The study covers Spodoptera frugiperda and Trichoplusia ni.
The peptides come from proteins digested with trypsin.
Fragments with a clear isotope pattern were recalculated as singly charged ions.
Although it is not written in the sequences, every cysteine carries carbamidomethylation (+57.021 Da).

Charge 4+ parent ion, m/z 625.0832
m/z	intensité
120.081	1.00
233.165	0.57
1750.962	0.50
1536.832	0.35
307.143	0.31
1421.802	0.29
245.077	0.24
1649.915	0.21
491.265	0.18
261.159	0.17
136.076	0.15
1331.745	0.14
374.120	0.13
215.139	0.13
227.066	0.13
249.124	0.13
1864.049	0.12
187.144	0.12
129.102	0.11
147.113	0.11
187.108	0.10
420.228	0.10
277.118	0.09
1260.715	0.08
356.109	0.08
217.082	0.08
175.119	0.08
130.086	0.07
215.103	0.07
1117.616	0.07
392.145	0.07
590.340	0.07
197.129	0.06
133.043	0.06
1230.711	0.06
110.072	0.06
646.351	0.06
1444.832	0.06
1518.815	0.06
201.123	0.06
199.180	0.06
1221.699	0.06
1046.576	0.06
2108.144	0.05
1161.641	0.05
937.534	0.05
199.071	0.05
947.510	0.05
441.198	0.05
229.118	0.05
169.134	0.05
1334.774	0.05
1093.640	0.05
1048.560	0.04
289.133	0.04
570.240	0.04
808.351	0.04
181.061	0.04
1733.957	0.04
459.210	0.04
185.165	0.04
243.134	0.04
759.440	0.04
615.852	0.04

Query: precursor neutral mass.
Subtract 1.00728 from the m/z and multiply the result by 4: 2496.304 Da.

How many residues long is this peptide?
Number of residues: 21.

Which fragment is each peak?
147.113: y1
307.143: y2
420.228: y3
491.265: y4
590.340: y5
937.534: y8
1093.640: y9
1221.699: y10
1334.774: y11
1421.802: y12
1536.832: y13
1649.915: y14
1750.962: y15
1864.049: y16
261.159: b2
129.102: y1-H2O
130.086: y1-NH3
289.133: y2-H2O
1518.815: y13-H2O
233.165: a2
187.144: int(IT-CO)
197.129: int(IT-H2O)
201.123: int(SL)
215.139: int(IT)
217.082: int(ED-CO)
227.066: int(ED-H2O)
229.118: int(LD)
243.134: int(EI)
245.077: int(ED)
249.124: int(FE-CO)
277.118: int(FE)
356.109: int(EDE-H2O)
374.120: int(EDE)
392.145: int(FED)
459.210: int(DEIT)
110.072: immonium H
120.081: immonium F
133.043: immonium C(cam)

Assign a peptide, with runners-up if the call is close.
LFEDEITLDSLQRPHLVALCK
P(correct): 99%

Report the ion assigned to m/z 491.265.
Peak at m/z 491.265, assigned y4: the last 4 residues (ALCK), charge 1+.

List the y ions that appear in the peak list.
y1, y2, y3, y4, y5, y8, y9, y10, y11, y12, y13, y14, y15 and y16.

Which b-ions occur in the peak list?
b2.

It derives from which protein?
Mitochondrial proton/calcium exchanger protein (LOC118276261, A0A2H1VBJ8, Spodoptera frugiperda), residues 273 to 293; it is shared, with other genes numbering 1.